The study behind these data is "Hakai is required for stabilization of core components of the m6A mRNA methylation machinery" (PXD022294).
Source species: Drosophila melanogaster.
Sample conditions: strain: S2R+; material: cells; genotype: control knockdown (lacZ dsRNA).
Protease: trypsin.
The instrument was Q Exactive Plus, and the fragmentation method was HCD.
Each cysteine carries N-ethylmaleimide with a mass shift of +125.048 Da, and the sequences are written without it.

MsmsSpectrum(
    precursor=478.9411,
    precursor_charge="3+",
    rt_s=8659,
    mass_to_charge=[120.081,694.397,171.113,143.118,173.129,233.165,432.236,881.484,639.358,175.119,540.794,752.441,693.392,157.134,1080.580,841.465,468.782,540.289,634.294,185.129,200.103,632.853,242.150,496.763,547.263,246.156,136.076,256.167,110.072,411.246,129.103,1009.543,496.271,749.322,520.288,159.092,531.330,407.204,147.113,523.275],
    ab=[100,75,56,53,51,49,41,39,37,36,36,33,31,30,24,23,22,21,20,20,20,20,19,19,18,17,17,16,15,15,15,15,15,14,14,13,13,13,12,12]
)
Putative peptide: VAAIAQEIVEHVR
Confidence in the match: 99%
Chemical formula: C63H107N19O19
Calculated mass: 1433.7991 Da
Share of listed intensity explained: 52%
Cleavages seen: 10 of 12
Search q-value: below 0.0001
Neutral mass: 1433.801 Da
Residues the ladder does not order: V1-A2, H11-V12
Peak annotations: {"imm H": 110.072, "a2": 143.118, "internal-AI-CO": 157.134, "b2": 171.113, "y1": 175.119, "internal-AI": 185.129, "internal-AQ": 200.103, "b3": 242.150, "internal-AAI": 256.167, "y3": 411.246, "y7-H2O^2": 432.236, "y8-H2O^2": 496.271, "y8-NH3^2": 496.763, "y4": 540.289, "y9^2": 540.794, "y11^2": 632.853, "y5": 639.358, "y6": 752.441, "y7": 881.484, "y8": 1009.543, "y9": 1080.580}